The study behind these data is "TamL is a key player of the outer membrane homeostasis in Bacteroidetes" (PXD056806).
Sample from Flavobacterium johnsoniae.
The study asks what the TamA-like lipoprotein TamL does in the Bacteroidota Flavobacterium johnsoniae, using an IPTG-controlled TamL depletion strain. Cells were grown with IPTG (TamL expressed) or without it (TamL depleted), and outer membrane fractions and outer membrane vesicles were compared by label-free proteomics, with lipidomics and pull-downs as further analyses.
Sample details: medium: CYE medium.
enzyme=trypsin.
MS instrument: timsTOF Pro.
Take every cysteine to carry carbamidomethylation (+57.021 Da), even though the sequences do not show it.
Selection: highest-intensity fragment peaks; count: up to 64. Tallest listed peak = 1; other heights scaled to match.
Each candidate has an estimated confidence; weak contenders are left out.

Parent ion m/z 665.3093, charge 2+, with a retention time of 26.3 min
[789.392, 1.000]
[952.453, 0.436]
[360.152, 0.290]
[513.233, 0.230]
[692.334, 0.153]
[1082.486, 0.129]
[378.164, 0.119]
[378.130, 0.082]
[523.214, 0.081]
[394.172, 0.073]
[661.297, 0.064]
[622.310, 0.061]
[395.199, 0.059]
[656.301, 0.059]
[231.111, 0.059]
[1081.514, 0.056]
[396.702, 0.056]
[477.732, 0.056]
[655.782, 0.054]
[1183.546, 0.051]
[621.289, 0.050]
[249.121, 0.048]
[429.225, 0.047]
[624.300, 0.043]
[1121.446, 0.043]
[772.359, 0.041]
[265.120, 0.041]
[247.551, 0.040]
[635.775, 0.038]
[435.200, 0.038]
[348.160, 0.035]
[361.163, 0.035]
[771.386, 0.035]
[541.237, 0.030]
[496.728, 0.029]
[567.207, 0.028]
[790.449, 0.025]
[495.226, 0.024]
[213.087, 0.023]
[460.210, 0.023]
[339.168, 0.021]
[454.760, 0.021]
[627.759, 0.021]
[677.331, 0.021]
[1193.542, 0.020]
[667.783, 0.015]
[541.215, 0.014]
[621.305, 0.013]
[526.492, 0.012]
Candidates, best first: none found
Precursor neutral mass: 1328.604 Da